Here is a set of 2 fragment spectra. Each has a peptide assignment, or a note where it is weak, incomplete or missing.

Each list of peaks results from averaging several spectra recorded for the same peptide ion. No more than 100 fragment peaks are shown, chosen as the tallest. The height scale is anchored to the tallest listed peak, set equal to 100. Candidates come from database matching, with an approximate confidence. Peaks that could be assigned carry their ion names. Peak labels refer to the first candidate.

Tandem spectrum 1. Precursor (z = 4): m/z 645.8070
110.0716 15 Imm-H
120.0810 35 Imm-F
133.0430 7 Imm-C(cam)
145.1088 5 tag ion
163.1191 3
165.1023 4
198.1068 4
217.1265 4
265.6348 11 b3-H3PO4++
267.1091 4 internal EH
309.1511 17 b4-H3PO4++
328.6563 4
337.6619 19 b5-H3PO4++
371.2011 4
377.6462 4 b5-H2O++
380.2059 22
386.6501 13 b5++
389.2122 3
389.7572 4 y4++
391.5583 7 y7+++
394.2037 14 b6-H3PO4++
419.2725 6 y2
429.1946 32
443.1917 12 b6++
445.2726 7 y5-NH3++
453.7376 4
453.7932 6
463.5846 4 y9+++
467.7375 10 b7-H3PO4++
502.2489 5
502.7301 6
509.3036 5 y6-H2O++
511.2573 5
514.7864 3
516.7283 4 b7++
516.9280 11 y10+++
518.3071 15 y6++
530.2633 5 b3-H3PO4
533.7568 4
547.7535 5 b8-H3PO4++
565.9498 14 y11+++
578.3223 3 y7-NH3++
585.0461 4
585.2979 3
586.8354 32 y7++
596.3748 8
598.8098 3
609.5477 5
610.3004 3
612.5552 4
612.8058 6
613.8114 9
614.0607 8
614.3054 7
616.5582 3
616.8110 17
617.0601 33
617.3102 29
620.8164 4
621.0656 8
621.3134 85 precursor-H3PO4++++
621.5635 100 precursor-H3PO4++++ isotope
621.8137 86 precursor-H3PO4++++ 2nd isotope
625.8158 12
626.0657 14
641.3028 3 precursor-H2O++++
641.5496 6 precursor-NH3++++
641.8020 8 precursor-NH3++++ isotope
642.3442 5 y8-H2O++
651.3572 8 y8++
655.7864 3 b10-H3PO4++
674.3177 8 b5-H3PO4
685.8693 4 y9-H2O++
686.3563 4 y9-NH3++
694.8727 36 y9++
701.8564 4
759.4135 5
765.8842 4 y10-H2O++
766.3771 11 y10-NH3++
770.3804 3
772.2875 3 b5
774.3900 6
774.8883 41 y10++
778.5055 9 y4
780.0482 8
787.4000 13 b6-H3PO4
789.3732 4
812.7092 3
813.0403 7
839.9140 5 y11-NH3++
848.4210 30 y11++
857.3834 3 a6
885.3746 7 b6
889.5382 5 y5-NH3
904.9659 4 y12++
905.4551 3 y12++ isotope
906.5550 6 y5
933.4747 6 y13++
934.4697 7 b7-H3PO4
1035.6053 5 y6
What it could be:
* [+144.1021]-RC[+57.0215]S[+79.9663]SGLFC[+57.0215]SEHEQSK[+144.1021]K[+144.1021]Q - favoured, 80%
* [+144.1021]-RC[+57.0215]SS[+79.9663]GLFC[+57.0215]SEHEQSK[+144.1021]K[+144.1021]Q - outside chance, 15%
Same sequence; the site is what is uncertain.
Organism: Mus musculus

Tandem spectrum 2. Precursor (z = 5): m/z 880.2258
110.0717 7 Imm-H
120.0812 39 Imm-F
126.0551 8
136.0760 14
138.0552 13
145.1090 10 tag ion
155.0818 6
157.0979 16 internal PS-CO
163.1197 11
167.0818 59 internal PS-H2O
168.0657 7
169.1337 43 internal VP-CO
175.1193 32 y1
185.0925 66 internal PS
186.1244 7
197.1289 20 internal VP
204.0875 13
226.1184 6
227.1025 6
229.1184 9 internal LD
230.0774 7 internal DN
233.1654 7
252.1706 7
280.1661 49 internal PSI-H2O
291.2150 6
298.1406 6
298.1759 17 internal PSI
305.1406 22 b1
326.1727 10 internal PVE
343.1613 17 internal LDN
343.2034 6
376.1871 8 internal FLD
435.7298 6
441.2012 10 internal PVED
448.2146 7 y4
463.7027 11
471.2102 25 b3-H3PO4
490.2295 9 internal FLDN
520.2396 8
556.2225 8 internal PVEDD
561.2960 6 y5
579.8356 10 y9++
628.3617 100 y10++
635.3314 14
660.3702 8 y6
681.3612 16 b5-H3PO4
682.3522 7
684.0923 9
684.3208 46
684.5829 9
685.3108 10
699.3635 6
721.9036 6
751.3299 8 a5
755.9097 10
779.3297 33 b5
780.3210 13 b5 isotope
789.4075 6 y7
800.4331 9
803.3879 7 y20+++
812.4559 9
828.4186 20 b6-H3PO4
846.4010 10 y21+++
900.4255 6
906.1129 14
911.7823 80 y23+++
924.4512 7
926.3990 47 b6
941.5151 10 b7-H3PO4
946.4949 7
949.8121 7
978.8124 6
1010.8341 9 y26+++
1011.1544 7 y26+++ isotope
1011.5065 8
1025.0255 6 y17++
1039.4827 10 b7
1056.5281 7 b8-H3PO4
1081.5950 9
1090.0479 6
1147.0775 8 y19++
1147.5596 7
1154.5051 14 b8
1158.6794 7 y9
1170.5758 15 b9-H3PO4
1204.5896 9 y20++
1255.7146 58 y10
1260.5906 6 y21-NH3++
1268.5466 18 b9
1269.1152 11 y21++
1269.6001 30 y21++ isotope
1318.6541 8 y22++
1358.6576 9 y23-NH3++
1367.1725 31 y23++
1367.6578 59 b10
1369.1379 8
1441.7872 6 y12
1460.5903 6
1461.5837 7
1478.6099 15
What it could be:
* [+144.1021]-C[+57.0215]PS[+79.9663]PLFLDNVPSIPVEDDENQNNHSVPPK[+144.1021]EVLGTDR - secure, 99%
Organism: Mus musculus

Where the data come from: Source species: Mus musculus. Fragmentation was carried out by HCD.